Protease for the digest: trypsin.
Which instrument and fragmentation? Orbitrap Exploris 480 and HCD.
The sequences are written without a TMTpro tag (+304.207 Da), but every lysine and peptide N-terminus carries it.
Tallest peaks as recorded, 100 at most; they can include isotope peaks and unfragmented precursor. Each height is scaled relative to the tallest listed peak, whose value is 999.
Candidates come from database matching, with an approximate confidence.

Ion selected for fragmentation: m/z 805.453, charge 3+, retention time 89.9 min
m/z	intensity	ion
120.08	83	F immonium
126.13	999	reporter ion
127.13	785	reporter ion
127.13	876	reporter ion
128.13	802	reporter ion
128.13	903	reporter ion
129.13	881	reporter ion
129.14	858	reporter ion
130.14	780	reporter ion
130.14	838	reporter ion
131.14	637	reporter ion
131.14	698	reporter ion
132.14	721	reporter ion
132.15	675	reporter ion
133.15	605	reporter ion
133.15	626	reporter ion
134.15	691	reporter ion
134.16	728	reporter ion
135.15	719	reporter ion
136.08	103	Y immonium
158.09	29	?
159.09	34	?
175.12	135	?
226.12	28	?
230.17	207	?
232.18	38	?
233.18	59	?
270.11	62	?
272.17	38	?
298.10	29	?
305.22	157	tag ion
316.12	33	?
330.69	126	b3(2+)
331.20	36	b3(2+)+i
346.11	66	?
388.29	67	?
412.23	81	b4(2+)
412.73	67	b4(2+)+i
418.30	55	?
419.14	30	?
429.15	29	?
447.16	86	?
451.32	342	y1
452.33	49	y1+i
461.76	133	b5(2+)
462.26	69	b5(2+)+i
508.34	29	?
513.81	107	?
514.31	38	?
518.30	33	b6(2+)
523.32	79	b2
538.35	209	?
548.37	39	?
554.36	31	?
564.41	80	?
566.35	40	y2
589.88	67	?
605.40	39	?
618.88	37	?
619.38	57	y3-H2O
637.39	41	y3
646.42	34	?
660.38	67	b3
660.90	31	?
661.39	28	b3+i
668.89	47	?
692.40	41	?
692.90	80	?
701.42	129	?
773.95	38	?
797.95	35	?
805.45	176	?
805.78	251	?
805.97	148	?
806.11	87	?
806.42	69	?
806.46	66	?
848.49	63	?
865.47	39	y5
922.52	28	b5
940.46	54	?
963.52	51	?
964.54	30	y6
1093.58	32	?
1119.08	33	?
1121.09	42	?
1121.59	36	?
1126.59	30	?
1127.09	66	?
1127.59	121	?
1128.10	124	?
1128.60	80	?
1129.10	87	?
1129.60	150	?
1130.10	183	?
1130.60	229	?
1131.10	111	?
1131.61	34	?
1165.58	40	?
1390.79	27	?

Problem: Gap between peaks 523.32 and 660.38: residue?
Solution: Gap: 137.06 | Match: histidine (H) | Residue mass: 137.06

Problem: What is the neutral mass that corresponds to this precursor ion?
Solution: The expression (m/z − 1.00728) × 3 evaluates to 2413.337 Da.

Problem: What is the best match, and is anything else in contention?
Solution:
#1 FAHYVITSQVVNNADK, probability 0.99